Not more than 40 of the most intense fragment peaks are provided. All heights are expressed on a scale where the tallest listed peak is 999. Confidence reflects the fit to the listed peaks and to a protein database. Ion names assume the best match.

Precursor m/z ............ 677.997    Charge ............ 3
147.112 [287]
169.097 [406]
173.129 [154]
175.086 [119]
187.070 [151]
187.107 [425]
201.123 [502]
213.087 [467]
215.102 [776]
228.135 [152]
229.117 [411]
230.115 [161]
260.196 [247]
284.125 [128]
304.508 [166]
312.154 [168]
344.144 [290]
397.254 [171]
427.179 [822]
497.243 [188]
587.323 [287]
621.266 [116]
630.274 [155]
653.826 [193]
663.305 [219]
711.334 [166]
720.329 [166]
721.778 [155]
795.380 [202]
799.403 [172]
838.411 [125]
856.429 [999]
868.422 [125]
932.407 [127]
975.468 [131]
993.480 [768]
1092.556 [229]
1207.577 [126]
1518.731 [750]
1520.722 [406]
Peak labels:
* 147.112 = y1
* 169.097 = int. AP
* 187.070 = int. DA
* 187.107 = a2
* 201.123 = int. DI-CO
* 213.087 = int. PD
* 215.102 = b2
* 229.117 = int. DI
* 260.196 = y2
* 312.154 = int. PDV
* 344.144 = int. DID
* 397.254 = y3
* 427.179 = int. PDVD
* 497.243 = y8^2
* 587.323 = y4
* 653.826 = y11^2
* 663.305 = int. PDVDVH
* 711.334 = y12^2
* 795.380 = y14^2
* 799.403 = y6
* 838.411 = y7-H2O
* 856.429 = y7
* 975.468 = y8-H2O
* 993.480 = y8
* 1092.556 = y9
* 1207.577 = y10
* 1518.731 = y13
First choice: VDIDAPDVDVHGPDW(kyn)HLK [90%]
Modified residues: oxidation to kynurenine on W15; Elemental formula: C90H134N24O30; Bond coverage: 14 of 17; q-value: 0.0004; Source protein: Neuroblast differentiation-associated protein AHNAK (AHNAK, Q09666); Protein's organism: Homo sapiens; Neutral mass: 2030.969 Da; Order not shown by the fragments: V1-D2, I3-D4, P13-D14

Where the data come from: The material is from Homo sapiens. The sample: material: cells; extract: streptavidin pull-down of biotinylated proteins. Digestion of the proteins employed trypsin. Instrument for these spectra: Q Exactive HF. Fragment peaks have been charge-reduced to 1+ wherever their charge could be determined.